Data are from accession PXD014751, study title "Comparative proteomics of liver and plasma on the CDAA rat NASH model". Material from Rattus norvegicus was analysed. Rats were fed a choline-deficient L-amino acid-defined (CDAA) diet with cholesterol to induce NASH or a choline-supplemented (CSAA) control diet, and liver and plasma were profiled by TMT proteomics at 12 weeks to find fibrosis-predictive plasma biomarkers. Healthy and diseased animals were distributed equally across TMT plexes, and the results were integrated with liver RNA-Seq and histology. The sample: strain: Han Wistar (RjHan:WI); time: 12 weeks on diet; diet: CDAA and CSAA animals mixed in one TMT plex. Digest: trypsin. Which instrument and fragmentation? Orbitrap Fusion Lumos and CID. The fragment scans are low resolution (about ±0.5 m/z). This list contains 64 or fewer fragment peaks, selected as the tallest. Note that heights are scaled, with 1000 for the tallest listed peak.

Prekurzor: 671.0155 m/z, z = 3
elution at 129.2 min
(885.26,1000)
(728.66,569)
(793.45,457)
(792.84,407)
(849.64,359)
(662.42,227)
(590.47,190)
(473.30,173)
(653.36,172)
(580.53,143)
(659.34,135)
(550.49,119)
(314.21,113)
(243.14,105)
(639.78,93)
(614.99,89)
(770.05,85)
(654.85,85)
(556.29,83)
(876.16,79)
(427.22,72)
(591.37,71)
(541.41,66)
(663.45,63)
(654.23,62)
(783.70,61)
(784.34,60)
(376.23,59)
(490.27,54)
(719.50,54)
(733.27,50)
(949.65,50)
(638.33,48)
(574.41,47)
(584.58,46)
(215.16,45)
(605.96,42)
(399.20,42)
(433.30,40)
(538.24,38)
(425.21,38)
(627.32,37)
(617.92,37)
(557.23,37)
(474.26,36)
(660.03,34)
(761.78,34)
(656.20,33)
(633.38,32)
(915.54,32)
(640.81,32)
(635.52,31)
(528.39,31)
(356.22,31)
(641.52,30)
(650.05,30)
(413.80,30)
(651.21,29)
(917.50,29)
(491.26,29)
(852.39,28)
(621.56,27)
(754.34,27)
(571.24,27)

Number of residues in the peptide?
15 residues.

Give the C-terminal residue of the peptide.
K, lysine.

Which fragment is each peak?
376.23 [y1 +K[+229.1629]]; 473.30 [y2 +P]; 574.41 [y3 +T]; 550.49 [y7++]; 614.99 [y8++ +E]; 728.66 [y10++ +LN]; 792.84 [y11++ +E]; 849.64 [y12++ +L]; 885.26 [y13++ +A]; 590.47 [y13+++]; 949.65 [y14++ +E]; 243.14 [b2 +LE]; 314.21 [b3 +A]; 427.22 [b4 +L]; 556.29 [b5 +E]; 770.05 [b13++]; 538.24 [b5-H2O]; 215.16 [a2]; 474.26 [y2 iso1]; 557.23 [b5 iso1]

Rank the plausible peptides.
LEALELNEC[+57.0215]IDHTPK[+229.1629] - 99%

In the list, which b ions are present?
b2, b3, b4, b5 and b13.

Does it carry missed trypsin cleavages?
No missed cleavages.